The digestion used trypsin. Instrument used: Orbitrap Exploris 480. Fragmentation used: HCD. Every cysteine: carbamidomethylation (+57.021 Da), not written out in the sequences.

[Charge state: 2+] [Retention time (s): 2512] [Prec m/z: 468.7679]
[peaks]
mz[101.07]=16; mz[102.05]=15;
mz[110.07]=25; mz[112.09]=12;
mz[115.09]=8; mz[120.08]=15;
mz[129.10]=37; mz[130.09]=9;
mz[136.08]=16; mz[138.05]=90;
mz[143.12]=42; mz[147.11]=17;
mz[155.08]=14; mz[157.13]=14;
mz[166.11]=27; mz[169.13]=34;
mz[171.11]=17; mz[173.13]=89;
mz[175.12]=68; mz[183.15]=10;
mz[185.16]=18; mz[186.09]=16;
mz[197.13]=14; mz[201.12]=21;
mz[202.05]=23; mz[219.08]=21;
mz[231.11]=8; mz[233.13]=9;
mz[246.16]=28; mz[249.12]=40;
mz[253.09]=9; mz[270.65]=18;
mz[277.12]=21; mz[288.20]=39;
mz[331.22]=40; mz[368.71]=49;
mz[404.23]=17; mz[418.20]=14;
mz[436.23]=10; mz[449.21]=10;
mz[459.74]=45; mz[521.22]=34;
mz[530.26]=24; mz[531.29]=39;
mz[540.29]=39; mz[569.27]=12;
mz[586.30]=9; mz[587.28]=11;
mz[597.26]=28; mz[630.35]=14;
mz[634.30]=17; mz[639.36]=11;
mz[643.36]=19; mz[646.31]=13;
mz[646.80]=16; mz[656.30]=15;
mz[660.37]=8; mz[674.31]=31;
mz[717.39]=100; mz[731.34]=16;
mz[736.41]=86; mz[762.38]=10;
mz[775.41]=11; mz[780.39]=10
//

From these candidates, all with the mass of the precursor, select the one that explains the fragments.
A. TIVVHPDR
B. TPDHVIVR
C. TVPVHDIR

The peptide is TVPVHDIR (C). Matching b and y ions: 1 for A, 1 for B and 8 for C.

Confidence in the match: very high, 98%
Ion assignments: H immonium = 110.07, R-NH3 immonium = 112.09, a2 = 173.13, y1 = 175.12, b2 = 201.12, y4²⁺ = 270.65, y2 = 288.20, y6²⁺ = 368.71, PVHD internal = 449.21, y4 = 540.29, y5 = 639.36, y6 = 736.41